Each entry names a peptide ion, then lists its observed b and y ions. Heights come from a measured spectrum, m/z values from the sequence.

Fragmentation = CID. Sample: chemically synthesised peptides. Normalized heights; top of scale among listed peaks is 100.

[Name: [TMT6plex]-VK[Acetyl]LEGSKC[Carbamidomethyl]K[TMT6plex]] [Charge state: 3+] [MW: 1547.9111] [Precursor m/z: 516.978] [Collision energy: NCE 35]
#m/z	norm. int. (%)	label
188.642	2	y1^2+
306.718	2	b3^2+
329.239	1	b1
332.704	5	y3^2+
376.276	100	y1
404.731	16	y5^2+
443.266	12	b6^2+
469.252	3	y6^2+
499.344	13	b2
507.313	9	b7^2+
525.794	1	y7^2+
536.306	13	y2
587.329	4	b8^2+
610.847	6	y8^2+
612.428	5	b3
664.401	50	y3
741.471	1	b4

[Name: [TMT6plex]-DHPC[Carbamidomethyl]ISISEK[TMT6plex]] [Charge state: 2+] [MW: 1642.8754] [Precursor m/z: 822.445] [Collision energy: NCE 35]
#m/z	norm. int. (%)	label
345.197	43	b1
376.276	24	y1
453.279	1	y6^2+
482.256	45	b2
505.318	7	y2
579.309	2	b3
581.821	4	y8^2+
592.350	29	y3
650.350	8	y9^2+
705.434	12	y4
739.339	11	b4
792.466	37	y5
852.424	9	b5
905.551	14	y6
939.456	5	b6
1052.540	7	b7
1065.581	11	y7
1139.572	3	b8
1162.634	100	y8
1268.614	14	b9
1299.693	23	y9

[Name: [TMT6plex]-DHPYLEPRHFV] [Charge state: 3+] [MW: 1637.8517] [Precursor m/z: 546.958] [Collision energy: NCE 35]
#m/z	norm. int. (%)	label
241.632	2	b2^2+
265.155	5	y2
290.158	3	b3^2+
328.187	7	y5^2+
345.197	16	b1
371.690	30	b4^2+
392.709	1	y6^2+
402.214	3	y3
428.232	19	b5^2+
449.251	3	y7^2+
482.256	100	b2
492.753	27	b6^2+
530.782	15	y8^2+
558.315	2	y4
579.309	56	b3
619.330	11	b8^2+
647.838	8	y10^2+
655.367	56	y5
687.859	43	b9^2+
742.372	7	b4
761.394	8	b10^2+
784.410	18	y6
855.456	2	b5
897.494	32	y7
984.499	5	b6
1060.557	3	y8

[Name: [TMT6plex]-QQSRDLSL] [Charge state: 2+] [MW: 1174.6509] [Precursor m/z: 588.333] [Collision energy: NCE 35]
#m/z	norm. int. (%)	label
358.229	17	b1
365.214	17	b4^2+
422.727	100	b5^2+
447.245	33	y4
479.269	50	b6^2+
486.287	17	b2
522.785	100	b7^2+
573.319	67	b3
818.437	17	y7

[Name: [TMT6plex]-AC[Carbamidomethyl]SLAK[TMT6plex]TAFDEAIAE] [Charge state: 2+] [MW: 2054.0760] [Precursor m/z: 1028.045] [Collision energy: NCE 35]
#m/z	norm. int. (%)	label
461.238	1	b2
548.270	2	b3
595.852	5	b7^2+
631.371	7	b8^2+
661.354	3	b4
662.353	1	y10^2+
704.905	8	b9^2+
732.391	4	b5
762.418	76	b10^2+
826.940	21	b11^2+
862.458	100	b12^2+
865.394	1	y8
919.000	87	b13^2+
954.519	50	b14^2+
1089.649	3	b6
1190.697	2	b7
1261.734	2	b8
1323.699	2	y10
1394.736	2	y11
1408.802	1	b9
1523.829	1	b10

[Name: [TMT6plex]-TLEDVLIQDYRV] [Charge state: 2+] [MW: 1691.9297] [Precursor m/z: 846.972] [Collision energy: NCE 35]
#m/z	norm. int. (%)	label
331.218	7	b1
437.251	87	y3
444.302	7	b2
552.278	3	y4
573.345	17	b3
680.336	13	y5
681.867	10	y11^2+
688.371	57	b4
787.440	37	b5
788.433	50	b11^2+
793.420	17	y6
900.524	37	b6
906.504	13	y7
1005.573	40	y8
1013.608	27	b7
1120.600	13	y9
1141.667	7	b8
1249.642	7	y10
1256.694	100	b9
1362.726	7	y11

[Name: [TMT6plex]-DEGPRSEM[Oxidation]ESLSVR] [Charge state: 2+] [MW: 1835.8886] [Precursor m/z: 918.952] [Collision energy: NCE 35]
#m/z	norm. int. (%)	label
345.197	6	b1
474.303	7	y4
561.336	11	y5
682.304	22	b10^2+
690.378	1	y6
738.846	5	b11^2+
746.857	100	y13^2+
782.362	1	b12^2+
784.415	3	b5
831.896	2	b13^2+
837.413	5	y7
871.447	3	b6
1000.490	6	b7
1053.488	3	y9
1276.568	6	b9
1363.663	5	y12
1476.684	2	b11
1492.706	2	y13
1662.784	4	b13

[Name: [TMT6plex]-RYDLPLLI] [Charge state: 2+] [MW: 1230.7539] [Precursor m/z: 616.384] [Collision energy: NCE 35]
#m/z	norm. int. (%)	label
245.186	3	y2
386.271	2	b1
389.226	6	b4^2+
437.753	13	b5^2+
455.323	6	y4
494.295	50	b6^2+
549.335	1	b2
550.837	100	b7^2+
568.407	18	y5
664.362	33	b3
777.446	13	b4
987.582	14	b6
1100.667	3	b7

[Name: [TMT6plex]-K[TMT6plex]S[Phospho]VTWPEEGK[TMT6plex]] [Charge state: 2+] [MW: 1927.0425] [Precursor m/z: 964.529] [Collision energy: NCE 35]
#m/z	norm. int. (%)	label
376.276	14	y1
433.297	21	y2
562.340	17	y3
570.815	1	b5^2+
587.428	18	b1
619.341	2	b6^2+
671.318	1	y9^2+
691.382	4	y4
754.426	2	b2
776.894	16	b9^2+
788.435	100	y5
853.495	2	b3
974.514	20	y6
1075.562	23	y7
1140.622	22	b5
1174.631	17	y8
1341.629	4	y9
1366.717	7	b7
1495.760	11	b8

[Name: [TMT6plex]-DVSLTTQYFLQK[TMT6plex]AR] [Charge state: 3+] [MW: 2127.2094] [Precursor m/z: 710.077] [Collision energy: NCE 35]
#m/z	norm. int. (%)	label
246.156	5	y2
302.211	2	y3^2+
345.197	44	b1
366.240	3	y4^2+
422.782	8	y5^2+
444.266	20	b2
496.316	13	y6^2+
531.298	37	b3
577.848	11	y7^2+
603.414	16	y3
641.877	13	y8^2+
644.382	46	b4
692.401	22	y9^2+
731.473	23	y4
742.925	32	y10^2+
745.429	35	b5
799.467	20	y11^2+
842.983	76	y12^2+
844.557	41	y5
846.477	14	b6
892.517	100	y13^2+
942.038	45	b12^2+
974.536	48	b7
977.556	86	b13^2+
991.625	33	y6
1137.599	25	b8
1154.688	23	y7
1282.747	6	y8
1284.667	7	b9
1383.795	6	y9
1397.751	4	b10
1484.842	4	y10
1525.810	3	b11
1597.926	1	y11

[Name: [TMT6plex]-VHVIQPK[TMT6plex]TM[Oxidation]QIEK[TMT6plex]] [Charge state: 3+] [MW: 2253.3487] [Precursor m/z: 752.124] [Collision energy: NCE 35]
#m/z	norm. int. (%)	label
329.239	33	b1
376.276	17	y1
466.298	33	b2
565.366	33	b3
630.913	17	b7^2+
678.450	33	b4
724.931	100	y8^2+
806.509	33	b5
845.502	50	y10^2+
895.036	33	y11^2+
940.047	17	b12^2+
963.566	83	y12^2+